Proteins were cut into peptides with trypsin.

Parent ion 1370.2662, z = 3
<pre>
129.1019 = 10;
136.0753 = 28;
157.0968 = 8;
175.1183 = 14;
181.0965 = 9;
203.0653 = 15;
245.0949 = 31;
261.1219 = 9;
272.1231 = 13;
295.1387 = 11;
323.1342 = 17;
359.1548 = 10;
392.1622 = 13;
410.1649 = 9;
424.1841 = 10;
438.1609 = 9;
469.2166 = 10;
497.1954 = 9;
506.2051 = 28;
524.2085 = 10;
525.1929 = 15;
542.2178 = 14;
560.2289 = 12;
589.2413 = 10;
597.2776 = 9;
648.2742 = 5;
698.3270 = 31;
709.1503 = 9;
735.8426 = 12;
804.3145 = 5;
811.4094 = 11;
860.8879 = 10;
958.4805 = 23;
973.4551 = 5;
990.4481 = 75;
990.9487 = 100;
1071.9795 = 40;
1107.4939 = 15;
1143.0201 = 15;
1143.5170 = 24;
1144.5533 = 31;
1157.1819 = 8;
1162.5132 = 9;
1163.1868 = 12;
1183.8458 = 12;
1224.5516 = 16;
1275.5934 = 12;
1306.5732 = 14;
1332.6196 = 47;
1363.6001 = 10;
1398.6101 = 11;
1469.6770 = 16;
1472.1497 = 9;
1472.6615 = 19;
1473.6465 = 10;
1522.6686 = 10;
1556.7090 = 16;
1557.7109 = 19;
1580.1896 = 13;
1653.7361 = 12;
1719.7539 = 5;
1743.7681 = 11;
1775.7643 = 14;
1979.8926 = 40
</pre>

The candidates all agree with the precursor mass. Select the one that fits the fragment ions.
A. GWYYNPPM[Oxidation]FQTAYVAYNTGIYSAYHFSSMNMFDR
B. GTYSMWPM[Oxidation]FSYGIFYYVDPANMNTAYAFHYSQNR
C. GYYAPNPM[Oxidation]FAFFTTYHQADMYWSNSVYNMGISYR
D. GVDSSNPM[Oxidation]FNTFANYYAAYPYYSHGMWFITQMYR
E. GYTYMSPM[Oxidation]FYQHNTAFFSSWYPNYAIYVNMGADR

D, namely GVDSSNPM[Oxidation]FNTFANYYAAYPYYSHGMWFITQMYR. b and y ions that find a matching peak: 1 for A, 1 for B, 1 for C, 26 for D and 2 for E.

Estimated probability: 0.99
Explained peaks:
175.1183 → y1
469.2166 → y3
597.2776 → y4
698.3270 → y5
811.4094 → y6
958.4805 → y7
1144.5533 → y8
1275.5934 → y9
1332.6196 → y10
1469.6770 → y11
1556.7090 → y12
1719.7539 → y13
1979.8926 → y15
990.4481 → y15++
1071.9795 → y16++
1107.4939 → y17++
1143.0201 → y18++
1224.5516 → y19++
1398.6101 → y22++
1472.1497 → y23++
1522.6686 → y24++
157.0968 → b2
272.1231 → b3
359.1548 → b4
560.2289 → b6
804.3145 → b8
542.2178 → b6-H2O
129.1019 → a2
203.0653 → internal DS
245.0949 → internal PM[Oxidation]
261.1219 → internal YP
392.1622 → internal PM[Oxidation]F
424.1841 → internal YPY
506.2051 → internal NPM[Oxidation]F
648.2742 → internal PYYSH
136.0753 → immonium Y
990.9487 → y15++ M+1
1143.5170 → y18++ M+1
1472.6615 → y23++ M+1
1557.7109 → y12 M+1